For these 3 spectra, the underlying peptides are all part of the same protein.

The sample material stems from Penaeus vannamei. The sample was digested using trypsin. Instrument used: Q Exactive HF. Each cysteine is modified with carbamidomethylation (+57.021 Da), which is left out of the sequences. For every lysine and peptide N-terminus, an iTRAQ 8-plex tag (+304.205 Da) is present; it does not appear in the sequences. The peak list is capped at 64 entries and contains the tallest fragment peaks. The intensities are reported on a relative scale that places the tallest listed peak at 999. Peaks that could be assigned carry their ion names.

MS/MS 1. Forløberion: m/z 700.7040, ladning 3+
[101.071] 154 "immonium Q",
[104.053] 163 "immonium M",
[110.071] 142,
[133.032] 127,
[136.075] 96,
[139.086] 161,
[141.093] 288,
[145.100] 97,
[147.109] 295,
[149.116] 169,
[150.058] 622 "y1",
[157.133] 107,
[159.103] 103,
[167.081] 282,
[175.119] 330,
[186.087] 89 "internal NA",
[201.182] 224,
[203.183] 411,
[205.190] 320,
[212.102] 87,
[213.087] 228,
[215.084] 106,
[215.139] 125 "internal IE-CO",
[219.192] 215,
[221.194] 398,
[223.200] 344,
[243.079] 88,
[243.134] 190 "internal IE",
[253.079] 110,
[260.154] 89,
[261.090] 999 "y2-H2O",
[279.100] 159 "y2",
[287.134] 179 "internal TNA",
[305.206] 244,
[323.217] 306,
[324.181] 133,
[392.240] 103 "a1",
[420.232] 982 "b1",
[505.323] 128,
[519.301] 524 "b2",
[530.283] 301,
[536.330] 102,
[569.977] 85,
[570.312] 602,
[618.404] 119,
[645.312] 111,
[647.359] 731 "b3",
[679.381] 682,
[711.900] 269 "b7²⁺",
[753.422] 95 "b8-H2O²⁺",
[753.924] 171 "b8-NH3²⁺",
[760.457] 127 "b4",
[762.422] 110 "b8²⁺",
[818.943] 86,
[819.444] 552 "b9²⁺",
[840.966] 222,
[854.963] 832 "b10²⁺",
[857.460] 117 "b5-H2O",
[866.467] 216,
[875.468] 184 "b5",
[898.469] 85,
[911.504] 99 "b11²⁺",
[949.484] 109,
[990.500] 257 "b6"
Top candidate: DVQLDDKTNAIEM - high

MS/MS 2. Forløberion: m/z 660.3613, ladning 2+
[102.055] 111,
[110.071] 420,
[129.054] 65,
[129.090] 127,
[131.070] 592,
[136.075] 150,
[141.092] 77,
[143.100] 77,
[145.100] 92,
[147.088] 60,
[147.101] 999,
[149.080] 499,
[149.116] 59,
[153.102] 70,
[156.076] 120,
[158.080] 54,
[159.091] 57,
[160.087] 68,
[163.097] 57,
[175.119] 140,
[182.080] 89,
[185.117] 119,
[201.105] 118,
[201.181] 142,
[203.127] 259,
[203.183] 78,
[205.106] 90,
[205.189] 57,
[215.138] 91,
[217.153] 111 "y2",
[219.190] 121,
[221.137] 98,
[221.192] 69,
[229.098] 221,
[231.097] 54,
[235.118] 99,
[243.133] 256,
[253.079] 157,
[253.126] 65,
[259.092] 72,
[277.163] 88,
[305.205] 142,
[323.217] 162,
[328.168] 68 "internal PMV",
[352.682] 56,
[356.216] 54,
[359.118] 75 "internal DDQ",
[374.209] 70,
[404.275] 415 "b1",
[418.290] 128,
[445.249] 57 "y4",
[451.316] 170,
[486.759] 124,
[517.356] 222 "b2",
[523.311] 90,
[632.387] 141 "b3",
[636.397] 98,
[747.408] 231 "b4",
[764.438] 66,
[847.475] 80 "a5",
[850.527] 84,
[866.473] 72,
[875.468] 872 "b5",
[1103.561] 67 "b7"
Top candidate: VIDDQPMVV - high

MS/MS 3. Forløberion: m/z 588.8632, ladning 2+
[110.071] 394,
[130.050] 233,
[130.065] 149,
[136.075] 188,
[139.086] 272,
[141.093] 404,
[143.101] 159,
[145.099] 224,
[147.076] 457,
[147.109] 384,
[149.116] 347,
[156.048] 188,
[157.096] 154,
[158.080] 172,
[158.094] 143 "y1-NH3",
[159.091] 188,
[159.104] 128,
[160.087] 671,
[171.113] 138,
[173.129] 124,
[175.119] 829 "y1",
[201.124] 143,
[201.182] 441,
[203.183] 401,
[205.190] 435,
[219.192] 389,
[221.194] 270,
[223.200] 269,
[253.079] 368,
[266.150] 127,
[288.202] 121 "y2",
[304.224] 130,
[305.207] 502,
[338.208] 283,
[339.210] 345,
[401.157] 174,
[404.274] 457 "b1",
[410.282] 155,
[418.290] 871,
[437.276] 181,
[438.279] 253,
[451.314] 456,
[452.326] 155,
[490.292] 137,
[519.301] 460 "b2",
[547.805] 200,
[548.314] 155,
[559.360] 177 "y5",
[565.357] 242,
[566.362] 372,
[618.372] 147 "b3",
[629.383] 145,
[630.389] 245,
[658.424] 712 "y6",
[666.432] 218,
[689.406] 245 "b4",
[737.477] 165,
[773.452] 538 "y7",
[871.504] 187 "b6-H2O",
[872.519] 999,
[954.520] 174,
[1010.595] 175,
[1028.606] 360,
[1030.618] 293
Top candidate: VDVALSLR - high

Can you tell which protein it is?
Nicotinic acetylcholine receptor subunit alpha 12 (C7M84_009057, A0A3R7SS41).

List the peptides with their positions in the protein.
DVQLDDKTNAIEM (65-77), VIDDQPMVV (117-125), VDVALSLR (211-218).

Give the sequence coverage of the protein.
Covered: 30 of 272 residues = 11%.